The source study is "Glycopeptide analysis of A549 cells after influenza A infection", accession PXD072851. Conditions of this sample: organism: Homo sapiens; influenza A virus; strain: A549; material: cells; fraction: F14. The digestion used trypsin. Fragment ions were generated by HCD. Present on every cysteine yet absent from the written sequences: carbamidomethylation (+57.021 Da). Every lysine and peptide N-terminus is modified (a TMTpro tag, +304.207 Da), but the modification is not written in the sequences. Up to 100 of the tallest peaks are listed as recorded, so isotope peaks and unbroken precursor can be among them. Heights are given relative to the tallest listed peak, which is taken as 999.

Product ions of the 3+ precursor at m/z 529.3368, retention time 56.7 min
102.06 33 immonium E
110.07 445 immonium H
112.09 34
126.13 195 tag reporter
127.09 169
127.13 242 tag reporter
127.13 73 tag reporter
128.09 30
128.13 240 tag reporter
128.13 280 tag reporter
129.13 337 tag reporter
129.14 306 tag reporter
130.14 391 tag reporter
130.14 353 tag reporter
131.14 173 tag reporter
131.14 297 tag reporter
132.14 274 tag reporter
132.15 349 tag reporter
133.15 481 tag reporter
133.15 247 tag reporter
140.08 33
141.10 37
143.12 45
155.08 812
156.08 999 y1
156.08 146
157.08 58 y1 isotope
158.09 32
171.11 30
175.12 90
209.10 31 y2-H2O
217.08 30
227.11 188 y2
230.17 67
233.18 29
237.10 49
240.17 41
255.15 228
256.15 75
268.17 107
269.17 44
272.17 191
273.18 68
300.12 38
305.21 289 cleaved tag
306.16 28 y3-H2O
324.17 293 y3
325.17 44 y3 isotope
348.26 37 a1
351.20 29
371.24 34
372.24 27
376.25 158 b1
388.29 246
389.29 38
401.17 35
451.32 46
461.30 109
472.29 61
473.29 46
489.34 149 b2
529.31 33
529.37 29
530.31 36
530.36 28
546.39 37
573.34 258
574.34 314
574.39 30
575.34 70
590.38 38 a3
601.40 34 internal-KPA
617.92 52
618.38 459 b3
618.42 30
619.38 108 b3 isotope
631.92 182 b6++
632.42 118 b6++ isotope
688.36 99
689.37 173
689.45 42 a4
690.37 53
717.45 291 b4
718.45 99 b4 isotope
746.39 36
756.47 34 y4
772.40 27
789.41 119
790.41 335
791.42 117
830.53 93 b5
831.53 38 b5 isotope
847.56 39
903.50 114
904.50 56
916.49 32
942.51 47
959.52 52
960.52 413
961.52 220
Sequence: ALEVIKPAH (99%)
Chemical formula: C61[13C]14H126N14[15N]4O18; Monoisotopic mass: 1584.9849 Da; Explained intensity: 59%; Bonds covered: 8 of 8; From protein: Eukaryotic translation initiation factor 3 subunit A (EIF3A, Q14152); Protein positions: 533-541; Measured neutral mass: 1584.989 Da; Termini: one end was not made by the enzyme; Residues whose order the peaks leave open: none